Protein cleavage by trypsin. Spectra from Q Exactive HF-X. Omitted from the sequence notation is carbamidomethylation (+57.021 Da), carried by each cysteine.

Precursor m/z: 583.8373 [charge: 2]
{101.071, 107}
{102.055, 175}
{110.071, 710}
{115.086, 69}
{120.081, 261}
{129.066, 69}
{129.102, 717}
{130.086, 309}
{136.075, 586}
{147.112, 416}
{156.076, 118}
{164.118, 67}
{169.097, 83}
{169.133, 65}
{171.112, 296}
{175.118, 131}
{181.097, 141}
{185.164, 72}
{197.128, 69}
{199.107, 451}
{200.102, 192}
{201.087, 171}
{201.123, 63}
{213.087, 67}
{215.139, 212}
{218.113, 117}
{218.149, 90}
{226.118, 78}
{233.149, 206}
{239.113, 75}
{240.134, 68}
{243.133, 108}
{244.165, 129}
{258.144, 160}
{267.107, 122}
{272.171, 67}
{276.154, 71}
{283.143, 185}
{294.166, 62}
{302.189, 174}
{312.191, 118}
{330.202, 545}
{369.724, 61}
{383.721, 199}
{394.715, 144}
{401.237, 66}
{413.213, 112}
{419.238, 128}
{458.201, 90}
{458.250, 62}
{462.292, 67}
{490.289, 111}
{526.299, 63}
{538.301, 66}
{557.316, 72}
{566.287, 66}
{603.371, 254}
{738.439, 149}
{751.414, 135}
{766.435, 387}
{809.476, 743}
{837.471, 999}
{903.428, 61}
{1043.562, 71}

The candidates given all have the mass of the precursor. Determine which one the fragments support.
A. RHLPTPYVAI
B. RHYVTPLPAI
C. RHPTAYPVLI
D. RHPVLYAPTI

D: RHPVLYAPTI. Compare the matched b and y ions: 1 for A, 1 for B, 1 for C and 11 for D.

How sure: very high
Interpreted peaks: 233.149 (y2+), 330.202 (y3+), 401.237 (y4+), 294.166 (b2+), 490.289 (b4+), 603.371 (b5+), 302.189 (b5++), 766.435 (b6+), 383.721 (b6++), 837.471 (b7+), 419.238 (b7++), 215.139 (y2-H2O+), 312.191 (y3-H2O+), 276.154 (b2-H2O+), 462.292 (a4+), 738.439 (a6+), 809.476 (a7+), 110.071 (imm(H)), 136.075 (imm(Y))